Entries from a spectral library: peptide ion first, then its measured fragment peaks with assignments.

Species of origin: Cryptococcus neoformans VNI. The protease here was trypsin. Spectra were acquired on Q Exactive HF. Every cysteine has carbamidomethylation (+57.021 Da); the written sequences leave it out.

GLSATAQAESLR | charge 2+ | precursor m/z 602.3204
72.0815	36	?
86.0971	37	imm L/I
102.0555	10	imm E
129.1025	15	?
143.1181	100	a2
159.0770	18	internal-SA
171.1131	93	b2
173.0925	13	internal-AT
175.1194	28	y1
183.1131	11	internal-LS-H2O
201.1238	30	internal-LS
211.1078	15	?
213.1236	11	?
213.7235	37	?
213.7364	32	?
229.1185	16	?
240.1346	45	b3-H2O
258.1450	51	b3
260.1241	12	internal-SAT
266.1502	11	?
283.1764	13	?
299.1347	10	?
311.1716	49	b4-H2O
313.1508	13	?
370.1714	11	?
375.2354	51	y3
402.2346	13	a5
412.2185	19	b5-H2O
430.2305	20	b5
483.2564	17	b6-H2O
504.2793	34	y4
508.2632	26	y10-H2O++
559.3558	17	?
575.3159	66	y5
584.3101	11	?
593.3152	16	parent-H2O++
703.3737	55	y6
745.4200	15	?
774.4105	48	y7
875.4576	17	y8
Probability correct: 99%

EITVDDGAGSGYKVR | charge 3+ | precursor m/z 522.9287
70.0658	8	?
72.0814	62	imm V
74.0607	31	imm T
84.0449	7	imm E-H2O
84.0813	5	imm K-NH3
86.0970	57	imm L/I
101.0714	7	internal-GA-CO
102.0554	8	a1
129.0661	8	internal-GA
129.1022	15	?
136.0756	12	imm Y
173.1284	63	internal-TV-CO
175.1190	15	y1
197.1284	30	?
201.0868	6	?
201.1233	28	internal-TV
212.7751	5	?
212.7880	20	?
215.1390	100	a2
225.1233	13	b2-H2O
243.1338	19	b2
288.0827	8	internal-DDG
299.1390	7	?
308.1600	9	?
314.1703	9	?
316.1496	5	internal-TVD
326.1709	34	b3-H2O
379.2341	16	?
397.2437	7	?
407.2296	9	?
447.7428	15	y9++
505.2564	19	y10++
518.2927	14	?
553.7643	6	y11-H2O++
562.7698	79	y11++
612.3035	20	y12++
617.2891	11	?
622.3665	6	y5
662.8277	33	y13++
766.4228	7	y7
Probability correct: 99%